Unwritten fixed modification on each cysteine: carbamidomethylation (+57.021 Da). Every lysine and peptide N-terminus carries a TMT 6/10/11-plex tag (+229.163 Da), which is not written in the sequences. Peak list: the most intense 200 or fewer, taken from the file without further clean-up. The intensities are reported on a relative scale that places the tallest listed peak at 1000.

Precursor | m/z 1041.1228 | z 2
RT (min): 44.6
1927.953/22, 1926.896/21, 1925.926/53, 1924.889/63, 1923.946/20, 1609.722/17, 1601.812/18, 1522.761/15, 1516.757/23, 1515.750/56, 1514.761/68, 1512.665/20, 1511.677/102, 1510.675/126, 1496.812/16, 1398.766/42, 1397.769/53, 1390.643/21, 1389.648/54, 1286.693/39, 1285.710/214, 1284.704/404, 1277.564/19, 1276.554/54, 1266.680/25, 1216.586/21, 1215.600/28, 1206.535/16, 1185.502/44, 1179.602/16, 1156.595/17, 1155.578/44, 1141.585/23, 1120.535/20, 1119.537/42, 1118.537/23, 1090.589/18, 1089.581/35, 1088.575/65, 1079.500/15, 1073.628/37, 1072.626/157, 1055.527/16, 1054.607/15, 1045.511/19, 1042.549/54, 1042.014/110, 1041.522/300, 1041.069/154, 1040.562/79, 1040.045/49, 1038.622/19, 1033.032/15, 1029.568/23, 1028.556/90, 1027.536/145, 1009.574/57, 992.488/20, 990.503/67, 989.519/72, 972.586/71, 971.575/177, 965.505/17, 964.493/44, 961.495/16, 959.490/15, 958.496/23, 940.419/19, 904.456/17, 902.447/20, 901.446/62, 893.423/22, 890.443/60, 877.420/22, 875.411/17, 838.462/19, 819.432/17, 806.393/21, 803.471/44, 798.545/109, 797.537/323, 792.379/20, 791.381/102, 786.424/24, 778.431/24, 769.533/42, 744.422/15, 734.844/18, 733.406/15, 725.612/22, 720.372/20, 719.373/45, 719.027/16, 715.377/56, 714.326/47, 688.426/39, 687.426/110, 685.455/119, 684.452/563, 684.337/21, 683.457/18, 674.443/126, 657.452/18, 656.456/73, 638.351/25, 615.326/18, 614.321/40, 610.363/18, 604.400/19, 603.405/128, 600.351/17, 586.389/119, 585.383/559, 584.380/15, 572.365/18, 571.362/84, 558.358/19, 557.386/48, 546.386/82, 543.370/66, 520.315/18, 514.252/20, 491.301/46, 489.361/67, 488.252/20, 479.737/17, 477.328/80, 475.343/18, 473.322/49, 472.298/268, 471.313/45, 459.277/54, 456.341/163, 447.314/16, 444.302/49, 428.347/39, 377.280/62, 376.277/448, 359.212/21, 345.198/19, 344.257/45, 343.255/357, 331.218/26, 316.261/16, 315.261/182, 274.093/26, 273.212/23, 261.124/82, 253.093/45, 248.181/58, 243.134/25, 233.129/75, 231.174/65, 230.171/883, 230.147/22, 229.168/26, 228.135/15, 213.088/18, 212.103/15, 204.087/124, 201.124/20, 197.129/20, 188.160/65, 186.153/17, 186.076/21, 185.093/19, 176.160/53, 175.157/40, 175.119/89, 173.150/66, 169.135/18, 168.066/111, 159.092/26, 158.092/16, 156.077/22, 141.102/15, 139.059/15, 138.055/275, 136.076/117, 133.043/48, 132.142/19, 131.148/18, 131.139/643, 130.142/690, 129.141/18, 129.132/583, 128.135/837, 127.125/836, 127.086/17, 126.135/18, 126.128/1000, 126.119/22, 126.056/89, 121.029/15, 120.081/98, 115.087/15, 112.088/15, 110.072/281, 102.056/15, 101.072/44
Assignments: 376.277 (y1 +K), 489.361 (y2 +L), 546.386 (y3 +G), 603.405 (y4 +G), 674.443 (y5 +A), 971.575 (y8 +PAE), 1072.626 (y9 +T), 1284.704 (y11 +PD), 343.255 (b1 +I), 456.341 (b2 +I), 585.383 (b3 +E), 684.452 (b4 +V), 797.537 (b5 +I), 1054.607 (y9-H2O), 315.261 (a1), 428.347 (a2), 557.386 (a3), 656.456 (a4), 185.093 (PD-CO internal), 213.088 (PD internal), 228.135 (GGL internal), 243.134 (IE internal), 102.056 (imm E), 230.171 (tag ion), 126.119 (reporter), 126.128 (reporter), 126.135 (reporter), 127.125 (reporter), 128.135 (reporter), 129.132 (reporter), 129.141 (reporter), 130.142 (reporter), 131.139 (reporter), 131.148 (reporter), 132.142 (reporter isotope), 231.174 (tag ion isotope), 316.261 (a1 isotope), 344.257 (b1 isotope), 377.280 (y1 isotope), 586.389 (b3 isotope), 685.455 (b4 isotope), 798.545 (b5 isotope), 972.586 (y8 isotope), 1073.628 (y9 isotope), 1285.710 (y11 isotope)
Interpretation: IIEVIPDTPAEAGGLK
Match probability: 0.99
Runners-up: nothing close
Modifications: only the fixed ones
Molecular formula: C89[13C]8H163N19[15N]2O28
Calculated mass: 2080.2186 Da
Share of listed intensity explained: 60%
Backbone bonds with an ion: 12 of 15
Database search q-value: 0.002
Protein: Serine protease HTRA1 (HTRA1, Q92743)
Location: 414-429
Residues the ladder does not order: P6-D7, P9-E11

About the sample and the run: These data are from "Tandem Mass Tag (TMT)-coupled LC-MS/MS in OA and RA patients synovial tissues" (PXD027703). Species of origin: Homo sapiens. Sample conditions: run type: fraction series; material: synovial tissue; mixed groups: rheumatoid arthritis pools and osteoarthritis pools; extract: high pH reversed-phase peptide fraction. Proteolytic enzyme: trypsin. Fragment spectra were generated by HCD and measured on Q Exactive.